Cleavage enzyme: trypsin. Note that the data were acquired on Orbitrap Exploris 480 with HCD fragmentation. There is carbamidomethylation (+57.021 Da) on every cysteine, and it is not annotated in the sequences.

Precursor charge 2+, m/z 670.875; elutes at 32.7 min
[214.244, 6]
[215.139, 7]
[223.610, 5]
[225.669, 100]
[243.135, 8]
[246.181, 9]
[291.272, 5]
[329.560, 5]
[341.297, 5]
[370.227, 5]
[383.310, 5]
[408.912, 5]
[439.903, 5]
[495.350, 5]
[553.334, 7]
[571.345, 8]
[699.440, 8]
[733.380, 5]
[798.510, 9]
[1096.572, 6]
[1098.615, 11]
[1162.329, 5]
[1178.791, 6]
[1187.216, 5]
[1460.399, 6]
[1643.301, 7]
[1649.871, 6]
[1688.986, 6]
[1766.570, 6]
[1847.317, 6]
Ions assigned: y(2) +VK 246.181; y(5) +PLD 571.345; y(6) +K 699.440; y(7) +V 798.510; y(10) +NGE 1098.615; b(2) +LE 243.135; y(5)-H2O 553.334; a(2) 215.139
Top hit: LENGEVKPLDVK [0.90]
Backbone bonds with an ion: 5 of 11 | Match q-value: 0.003 | Measured neutral mass: 1339.735 Da | Termini: one end was not made by the enzyme | Order not shown by the fragments: L1-E2, N3-E5, P8-D10, V11-K12